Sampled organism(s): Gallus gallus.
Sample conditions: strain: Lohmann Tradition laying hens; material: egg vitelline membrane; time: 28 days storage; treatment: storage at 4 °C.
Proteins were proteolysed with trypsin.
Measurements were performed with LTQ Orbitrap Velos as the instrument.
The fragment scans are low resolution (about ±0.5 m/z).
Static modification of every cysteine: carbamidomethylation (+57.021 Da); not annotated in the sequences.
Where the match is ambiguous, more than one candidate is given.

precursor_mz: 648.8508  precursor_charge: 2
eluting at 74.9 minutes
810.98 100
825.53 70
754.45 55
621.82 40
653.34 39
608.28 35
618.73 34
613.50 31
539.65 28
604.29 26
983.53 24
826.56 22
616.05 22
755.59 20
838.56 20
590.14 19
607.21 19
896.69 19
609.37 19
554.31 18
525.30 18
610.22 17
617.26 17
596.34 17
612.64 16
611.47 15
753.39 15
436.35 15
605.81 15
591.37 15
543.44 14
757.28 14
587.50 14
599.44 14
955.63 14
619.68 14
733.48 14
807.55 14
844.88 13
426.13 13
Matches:
1. VTLSAATPAYFR, probability 0.99
Modifications: none | Monoisotopic mass: 1295.6874 Da | Error: -0.3 ppm | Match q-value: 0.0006 | Observed mass: 1295.687 Da | Order not fixed by the main ion series: T2-L3, S4-A5, P8-R12
Fragment matches:
y5 653.34
y6 +T 754.45
y7 +A 825.53
y9 +SA 983.53
y11++ +TL 599.44
b6 543.44
b6-H2O 525.30
y6 isotope 755.59
y7 isotope 826.56